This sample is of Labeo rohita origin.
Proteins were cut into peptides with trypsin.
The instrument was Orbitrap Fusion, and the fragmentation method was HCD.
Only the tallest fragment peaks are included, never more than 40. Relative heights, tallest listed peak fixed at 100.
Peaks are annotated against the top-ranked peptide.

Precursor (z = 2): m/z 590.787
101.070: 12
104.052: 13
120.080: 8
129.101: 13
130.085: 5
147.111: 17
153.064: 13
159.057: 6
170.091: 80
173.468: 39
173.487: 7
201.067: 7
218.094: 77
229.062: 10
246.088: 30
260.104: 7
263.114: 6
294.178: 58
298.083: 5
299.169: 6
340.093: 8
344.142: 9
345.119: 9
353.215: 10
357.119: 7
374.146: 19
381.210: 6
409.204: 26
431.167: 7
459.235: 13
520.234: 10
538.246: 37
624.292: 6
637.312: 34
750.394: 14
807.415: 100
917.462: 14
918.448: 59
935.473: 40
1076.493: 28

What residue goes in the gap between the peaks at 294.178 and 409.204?
The peaks are 115.026 apart, matching aspartate (D) with residue mass 115.027.

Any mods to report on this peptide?
The answer is no.

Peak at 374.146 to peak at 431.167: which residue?
It works out to 57.021, which fits glycine (G) (residue mass 57.021).

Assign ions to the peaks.
- y1 +K, 147.111
- y2 +F, 294.178
- y3 +D, 409.204
- y4 +E, 538.246
- y5 +V, 637.312
- y6 +L, 750.394
- y7 +G, 807.415
- y8 +Q, 935.473
- b2 +NM, 246.088
- b3 +Q, 374.146
- b4 +G, 431.167
- y1-H2O, 129.101
- y1-NH3, 130.085
- y4-H2O, 520.234
- y8-H2O, 917.462
- y8-NH3, 918.448
- y8-H2O++, 459.235
- b2-NH3, 229.062
- b3-NH3, 357.119
- a2, 218.094
- int MQ, 260.104
- int QGL, 299.169
- int VED, 344.142
- Imm-Q, 101.070
- Imm-M, 104.052
- Imm-F, 120.080

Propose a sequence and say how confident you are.
NMQGLVEDFK [0.99]

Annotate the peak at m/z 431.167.
The peak at m/z 431.167 comes from b4, that is, the first 4 residues (NMQG), charge 1+.

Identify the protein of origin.
Keratin, type II cytoskeletal 8 (H4Q32_015947, A0ABQ8LGT7), residues 246 to 255 (shared; other genes: 4).

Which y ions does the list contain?
y1, y2, y3, y4, y5, y6, y7 and y8.

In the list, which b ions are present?
b2, b3 and b4.